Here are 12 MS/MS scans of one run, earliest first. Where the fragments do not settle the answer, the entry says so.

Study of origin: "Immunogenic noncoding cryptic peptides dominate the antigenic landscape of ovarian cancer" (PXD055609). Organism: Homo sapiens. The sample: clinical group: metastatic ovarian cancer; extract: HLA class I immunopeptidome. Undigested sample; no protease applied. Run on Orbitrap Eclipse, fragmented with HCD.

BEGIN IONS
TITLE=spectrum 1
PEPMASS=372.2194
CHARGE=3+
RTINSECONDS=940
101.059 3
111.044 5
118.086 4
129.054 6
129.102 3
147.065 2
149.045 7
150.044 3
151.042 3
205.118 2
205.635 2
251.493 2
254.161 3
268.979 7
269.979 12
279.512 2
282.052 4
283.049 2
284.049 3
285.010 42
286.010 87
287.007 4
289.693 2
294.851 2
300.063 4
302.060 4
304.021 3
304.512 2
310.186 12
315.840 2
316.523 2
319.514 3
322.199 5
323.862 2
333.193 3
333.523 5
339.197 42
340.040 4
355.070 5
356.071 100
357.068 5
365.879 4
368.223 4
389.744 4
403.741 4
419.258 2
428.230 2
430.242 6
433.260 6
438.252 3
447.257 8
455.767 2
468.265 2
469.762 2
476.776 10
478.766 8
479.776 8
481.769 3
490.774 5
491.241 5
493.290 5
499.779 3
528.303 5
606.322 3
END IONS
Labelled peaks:
y9²⁺	479.776
b8-NH3²⁺	447.257
b9-NH3²⁺	490.774
b6-NH3²⁺	368.223
b7-NH3²⁺	403.741
y1	118.086
y6	606.322
b2	254.161
b3²⁺	205.635
y2	205.118
b8²⁺	455.767
Match: RPRVSRASSV
How sure: 0.90

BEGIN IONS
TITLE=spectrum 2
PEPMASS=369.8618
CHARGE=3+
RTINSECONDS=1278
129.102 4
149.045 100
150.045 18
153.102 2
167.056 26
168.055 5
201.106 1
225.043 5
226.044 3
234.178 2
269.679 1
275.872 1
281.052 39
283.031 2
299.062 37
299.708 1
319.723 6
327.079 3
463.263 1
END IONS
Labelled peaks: none
Match: TPMKSSKTDL
How sure: 0.50
Next best: anything else (prob. 0.50)

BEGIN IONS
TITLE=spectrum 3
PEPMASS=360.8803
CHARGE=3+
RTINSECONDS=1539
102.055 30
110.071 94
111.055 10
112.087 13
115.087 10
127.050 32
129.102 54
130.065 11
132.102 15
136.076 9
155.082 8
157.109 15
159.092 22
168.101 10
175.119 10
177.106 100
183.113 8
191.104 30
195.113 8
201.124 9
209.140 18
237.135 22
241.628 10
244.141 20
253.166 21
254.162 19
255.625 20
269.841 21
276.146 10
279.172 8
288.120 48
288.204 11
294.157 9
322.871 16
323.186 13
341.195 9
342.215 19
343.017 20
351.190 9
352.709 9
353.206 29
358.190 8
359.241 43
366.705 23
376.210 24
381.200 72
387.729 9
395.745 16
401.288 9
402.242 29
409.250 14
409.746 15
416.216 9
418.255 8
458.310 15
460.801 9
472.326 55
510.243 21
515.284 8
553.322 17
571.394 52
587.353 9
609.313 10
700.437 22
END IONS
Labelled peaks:
imm(H)	110.071
b3	381.200
y4	472.326
y5	571.394
y3	359.241
imm(E)	102.055
b3²⁺	191.104
a3	353.206
y6	700.437
b4	510.243
b4²⁺	255.625
b2	244.141
y3-NH3	342.215
y1	132.102
imm(R-NH3)	112.087
b5	609.313
Match: RSHEVIRAL
How sure: 0.99

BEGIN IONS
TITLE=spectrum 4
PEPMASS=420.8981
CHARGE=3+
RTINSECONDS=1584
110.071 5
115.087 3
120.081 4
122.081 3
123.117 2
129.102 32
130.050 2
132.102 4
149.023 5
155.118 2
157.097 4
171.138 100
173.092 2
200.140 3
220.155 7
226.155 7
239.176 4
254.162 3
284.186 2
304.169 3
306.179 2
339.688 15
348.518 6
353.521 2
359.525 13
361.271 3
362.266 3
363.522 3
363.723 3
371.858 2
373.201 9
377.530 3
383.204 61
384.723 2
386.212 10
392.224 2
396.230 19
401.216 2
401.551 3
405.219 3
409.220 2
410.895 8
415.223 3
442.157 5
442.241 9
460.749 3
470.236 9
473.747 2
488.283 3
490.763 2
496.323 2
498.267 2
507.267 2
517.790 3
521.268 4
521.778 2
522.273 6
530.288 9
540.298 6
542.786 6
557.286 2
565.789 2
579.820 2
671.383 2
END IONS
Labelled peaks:
y6²⁺	396.230
b4	470.236
a4	442.241
y8-NH3²⁺	530.288
imm(F)	120.081
a2	157.097
y1	132.102
b8-NH3²⁺	521.268
y7²⁺	460.749
parent-NH3³⁺	415.223
y4	488.283
Match: SPREFRERAL
How sure: 0.90

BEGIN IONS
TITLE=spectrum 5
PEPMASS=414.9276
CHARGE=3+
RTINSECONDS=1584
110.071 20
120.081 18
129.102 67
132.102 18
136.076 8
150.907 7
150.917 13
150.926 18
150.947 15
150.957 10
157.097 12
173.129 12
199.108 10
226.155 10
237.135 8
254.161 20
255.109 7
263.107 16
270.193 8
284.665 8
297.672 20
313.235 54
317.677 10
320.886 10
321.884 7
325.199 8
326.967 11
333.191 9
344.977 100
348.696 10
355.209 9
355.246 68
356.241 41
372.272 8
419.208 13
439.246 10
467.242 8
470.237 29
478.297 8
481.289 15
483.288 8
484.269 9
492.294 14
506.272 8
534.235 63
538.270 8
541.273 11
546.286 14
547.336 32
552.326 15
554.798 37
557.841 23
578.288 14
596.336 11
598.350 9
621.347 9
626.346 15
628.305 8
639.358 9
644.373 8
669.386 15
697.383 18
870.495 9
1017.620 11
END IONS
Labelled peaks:
b9-H2O²⁺	547.336
y9²⁺	557.841
y1	132.102
b3²⁺	157.097
y8	1017.620
b2	226.155
b7	870.495
Match: KPSSWRKKIL
How sure: 0.90

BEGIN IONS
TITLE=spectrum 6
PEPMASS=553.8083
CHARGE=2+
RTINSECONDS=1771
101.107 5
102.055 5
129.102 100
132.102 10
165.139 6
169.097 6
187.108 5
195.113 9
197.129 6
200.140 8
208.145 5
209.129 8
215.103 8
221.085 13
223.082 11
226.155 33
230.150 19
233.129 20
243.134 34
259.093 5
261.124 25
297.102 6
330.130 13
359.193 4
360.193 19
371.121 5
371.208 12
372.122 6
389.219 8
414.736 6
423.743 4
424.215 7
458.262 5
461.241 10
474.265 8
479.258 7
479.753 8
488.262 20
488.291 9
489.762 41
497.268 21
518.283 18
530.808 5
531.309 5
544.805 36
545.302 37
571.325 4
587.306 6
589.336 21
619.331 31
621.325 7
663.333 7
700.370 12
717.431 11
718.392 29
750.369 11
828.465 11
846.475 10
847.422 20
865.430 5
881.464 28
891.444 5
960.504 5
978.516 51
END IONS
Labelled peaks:
y8	978.516
y8²⁺	489.762
parent-NH3²⁺	545.302
parent-H2O²⁺	544.805
y2-H2O	243.134
b2	226.155
y5	619.331
y7	881.464
PY internal	261.124
b5	589.336
b8²⁺	488.262
PY-CO internal	233.129
PYV internal	360.193
TK internal	230.150
y4	518.283
b3-H2O	371.208
b7-H2O	828.465
b6	717.431
b7	846.475
PYVT internal	461.241
y1	132.102
b4	488.291
b2-NH3	209.129
b3	389.219
b8-NH3²⁺	479.753
b8-H2O²⁺	479.258
b7-H2O²⁺	414.736
EE internal	259.093
VTKE internal	458.262
a1	101.107
imm(E)	102.055
b2-H2O	208.145
y8-H2O	960.504
b7²⁺	423.743
TKE internal	359.193
b5-H2O	571.325
Match: KPYVTKEEL
How sure: 0.99

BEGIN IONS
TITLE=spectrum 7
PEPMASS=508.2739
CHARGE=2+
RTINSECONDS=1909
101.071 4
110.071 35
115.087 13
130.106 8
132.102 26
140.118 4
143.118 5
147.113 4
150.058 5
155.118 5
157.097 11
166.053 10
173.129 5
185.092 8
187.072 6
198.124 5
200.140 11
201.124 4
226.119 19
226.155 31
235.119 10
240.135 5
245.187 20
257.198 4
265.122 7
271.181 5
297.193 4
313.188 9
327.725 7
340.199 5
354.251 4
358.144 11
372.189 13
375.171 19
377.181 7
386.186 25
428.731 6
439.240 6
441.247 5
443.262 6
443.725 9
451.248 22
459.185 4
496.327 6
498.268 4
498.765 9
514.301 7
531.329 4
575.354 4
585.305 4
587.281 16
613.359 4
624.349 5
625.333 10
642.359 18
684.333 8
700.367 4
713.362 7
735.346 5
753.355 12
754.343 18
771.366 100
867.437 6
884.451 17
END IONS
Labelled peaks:
b8	771.366
y1	132.102
b8²⁺	386.186
y2	245.187
b8-NH3	754.343
b9	884.451
b8-H2O	753.355
a2	157.097
b3	313.188
b2	185.092
b8-H2O²⁺	377.181
b4	441.247
b5	498.268
imm(Q)	101.071
b6	585.305
Match: SPKQGSGEIL
How sure: 0.99

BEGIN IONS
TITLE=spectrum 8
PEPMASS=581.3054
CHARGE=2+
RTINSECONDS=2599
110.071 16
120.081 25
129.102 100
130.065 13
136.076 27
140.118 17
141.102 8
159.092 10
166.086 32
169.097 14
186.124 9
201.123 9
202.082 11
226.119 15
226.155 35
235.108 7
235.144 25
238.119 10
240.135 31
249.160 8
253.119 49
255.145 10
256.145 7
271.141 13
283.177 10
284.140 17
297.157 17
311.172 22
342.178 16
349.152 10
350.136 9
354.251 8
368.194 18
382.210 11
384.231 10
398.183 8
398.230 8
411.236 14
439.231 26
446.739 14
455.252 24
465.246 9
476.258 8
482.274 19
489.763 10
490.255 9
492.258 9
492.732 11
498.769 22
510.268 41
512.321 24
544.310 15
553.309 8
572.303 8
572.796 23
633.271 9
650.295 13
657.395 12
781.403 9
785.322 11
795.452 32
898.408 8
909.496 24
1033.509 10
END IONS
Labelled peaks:
y2	253.119
b2	226.155
y1	166.086
b7	795.452
imm(F)	120.081
b8²⁺	455.252
b8	909.496
b5	512.321
parent-NH3²⁺	572.796
b9²⁺	498.769
b8-NH3²⁺	446.739
y5	650.295
y9	1033.509
imm(W)	159.092
b9-H2O²⁺	489.763
y3-H2O	349.152
y3-NH3	350.136
b9-NH3²⁺	490.255
y5-NH3	633.271
parent-H2O²⁺	572.303
b7²⁺	398.230
b3	354.251
PWN internal	398.183
y2-H2O	235.108
Match: KPKSAPWNSF
How sure: 0.99

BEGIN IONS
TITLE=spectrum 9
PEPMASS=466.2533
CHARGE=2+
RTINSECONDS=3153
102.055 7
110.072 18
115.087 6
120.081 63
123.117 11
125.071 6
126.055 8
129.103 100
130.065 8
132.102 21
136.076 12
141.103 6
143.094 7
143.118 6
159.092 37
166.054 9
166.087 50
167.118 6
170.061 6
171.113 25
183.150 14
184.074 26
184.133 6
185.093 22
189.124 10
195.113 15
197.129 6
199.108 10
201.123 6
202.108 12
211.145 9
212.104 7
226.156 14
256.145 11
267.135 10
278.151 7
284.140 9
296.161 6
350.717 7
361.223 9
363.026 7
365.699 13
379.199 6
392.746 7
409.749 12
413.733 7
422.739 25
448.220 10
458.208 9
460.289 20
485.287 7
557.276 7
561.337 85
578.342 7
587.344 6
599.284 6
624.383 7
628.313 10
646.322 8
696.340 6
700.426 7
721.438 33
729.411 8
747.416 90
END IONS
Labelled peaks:
y6	747.416
y5	561.337
imm(W)	159.092
y7²⁺	422.739
b2	185.093
y1	132.102
y4	460.289
y6-NH3²⁺	365.699
y6-H2O	729.411
y7-H2O²⁺	413.733
Match: SPWTTRAL
How sure: 0.99

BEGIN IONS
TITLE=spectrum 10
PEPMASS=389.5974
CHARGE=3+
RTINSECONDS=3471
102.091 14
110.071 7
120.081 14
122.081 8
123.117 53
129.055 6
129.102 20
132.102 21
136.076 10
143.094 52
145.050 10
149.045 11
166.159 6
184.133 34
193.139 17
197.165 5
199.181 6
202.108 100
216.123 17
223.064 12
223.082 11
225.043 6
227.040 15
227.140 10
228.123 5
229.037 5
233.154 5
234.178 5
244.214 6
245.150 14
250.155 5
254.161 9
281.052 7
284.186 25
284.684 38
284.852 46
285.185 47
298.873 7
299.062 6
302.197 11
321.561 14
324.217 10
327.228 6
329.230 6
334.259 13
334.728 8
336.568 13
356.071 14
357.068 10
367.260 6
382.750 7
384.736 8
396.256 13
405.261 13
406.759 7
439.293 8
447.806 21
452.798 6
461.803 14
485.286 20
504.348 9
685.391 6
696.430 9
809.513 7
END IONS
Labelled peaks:
y1	132.102
b7²⁺	461.803
b6²⁺	405.261
b6-H2O²⁺	396.256
b5	696.430
b2	254.161
b6	809.513
b7-H2O²⁺	452.798
Match: RPWKKILIL
How sure: 0.90

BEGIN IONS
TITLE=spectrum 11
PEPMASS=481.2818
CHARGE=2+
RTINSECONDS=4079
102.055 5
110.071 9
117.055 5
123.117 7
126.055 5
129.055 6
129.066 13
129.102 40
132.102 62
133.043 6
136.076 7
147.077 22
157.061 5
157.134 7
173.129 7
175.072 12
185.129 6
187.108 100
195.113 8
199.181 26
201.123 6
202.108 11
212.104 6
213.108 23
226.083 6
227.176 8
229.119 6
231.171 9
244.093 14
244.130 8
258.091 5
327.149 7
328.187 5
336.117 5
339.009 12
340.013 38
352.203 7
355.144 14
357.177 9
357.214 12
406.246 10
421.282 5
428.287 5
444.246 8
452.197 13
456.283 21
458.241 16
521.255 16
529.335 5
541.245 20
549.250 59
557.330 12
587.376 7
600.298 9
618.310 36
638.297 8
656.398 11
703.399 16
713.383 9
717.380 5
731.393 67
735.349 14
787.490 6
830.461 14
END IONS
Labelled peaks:
b7	731.393
y1	132.102
b6	618.310
a2	147.077
KDLV internal	456.283
a7	703.399
b8	830.461
b3-H2O	244.093
b2	175.072
IKD internal	357.214
b6-H2O	600.298
b7-H2O	713.383
y2	231.171
b4-H2O	357.177
SIKD internal	444.246
y5	587.376
y7	787.490
b2-H2O	157.061
DLV internal	328.187
Match: SSSIKDLVL
How sure: 0.99

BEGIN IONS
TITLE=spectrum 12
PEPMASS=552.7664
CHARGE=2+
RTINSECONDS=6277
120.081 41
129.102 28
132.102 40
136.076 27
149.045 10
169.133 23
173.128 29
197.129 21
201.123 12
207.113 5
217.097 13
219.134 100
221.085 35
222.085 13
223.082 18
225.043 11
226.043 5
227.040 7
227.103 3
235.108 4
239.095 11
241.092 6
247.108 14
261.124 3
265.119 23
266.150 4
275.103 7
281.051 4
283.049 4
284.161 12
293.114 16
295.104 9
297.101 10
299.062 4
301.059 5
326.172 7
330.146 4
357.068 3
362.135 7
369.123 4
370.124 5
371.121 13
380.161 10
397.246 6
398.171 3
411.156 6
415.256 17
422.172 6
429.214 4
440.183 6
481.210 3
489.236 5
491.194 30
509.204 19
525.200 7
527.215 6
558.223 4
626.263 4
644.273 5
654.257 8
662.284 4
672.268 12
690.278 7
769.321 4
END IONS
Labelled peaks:
y2	219.134
imm(F)	120.081
y1	132.102
imm(Y)	136.076
PV-CO internal	169.133
a2	265.119
PV internal	197.129
b4-H2O	509.204
y4	415.256
b2	293.114
FS-H2O internal	217.097
y2-H2O	201.123
PVS internal	284.161
b5-H2O	672.268
YFS-H2O internal	380.161
b2-H2O	275.103
b5	690.278
b4	527.215
y4-H2O	397.246
b3-H2O	422.172
b3	440.183
FS-CO internal	207.113
a5	662.284
PVS-H2O internal	266.150
FS internal	235.108
b6-H2O	769.321
YFS internal	398.171
YP internal	261.124
Match: EYFSYPVSL
How sure: 0.99